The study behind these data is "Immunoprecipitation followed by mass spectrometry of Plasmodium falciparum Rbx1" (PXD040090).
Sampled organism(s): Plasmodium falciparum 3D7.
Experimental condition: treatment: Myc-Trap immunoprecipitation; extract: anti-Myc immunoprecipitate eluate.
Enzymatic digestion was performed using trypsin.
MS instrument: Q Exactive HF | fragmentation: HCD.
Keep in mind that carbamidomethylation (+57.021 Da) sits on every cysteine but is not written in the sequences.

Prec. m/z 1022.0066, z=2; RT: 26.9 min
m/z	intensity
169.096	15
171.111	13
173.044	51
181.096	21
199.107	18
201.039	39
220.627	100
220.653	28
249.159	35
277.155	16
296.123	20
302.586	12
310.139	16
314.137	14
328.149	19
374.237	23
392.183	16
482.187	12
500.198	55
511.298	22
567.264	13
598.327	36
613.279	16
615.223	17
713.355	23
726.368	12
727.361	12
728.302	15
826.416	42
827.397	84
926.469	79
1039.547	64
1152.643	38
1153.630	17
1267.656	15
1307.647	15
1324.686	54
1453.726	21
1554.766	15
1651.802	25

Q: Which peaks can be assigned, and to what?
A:
y3: 374.237
y4: 511.298
y5: 598.327
y6: 713.355
y7: 827.397
y8: 926.469
y9: 1039.547
y10: 1152.643
y11: 1267.656
y12: 1324.686
y13: 1453.726
y13++: 727.361
y14: 1554.766
y15: 1651.802
y15++: 826.416
b2: 277.155
b3: 392.183
y12-NH3: 1307.647
a2: 249.159
internal PT-CO: 171.111
internal PT-H2O: 181.096
internal PT: 199.107
internal PTE-H2O: 310.139
internal PTE: 328.149
internal PTEGD: 500.198
internal PTEGDI: 613.279

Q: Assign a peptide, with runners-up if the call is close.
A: LYDPTEGDIIVNDSHNLK, 0.99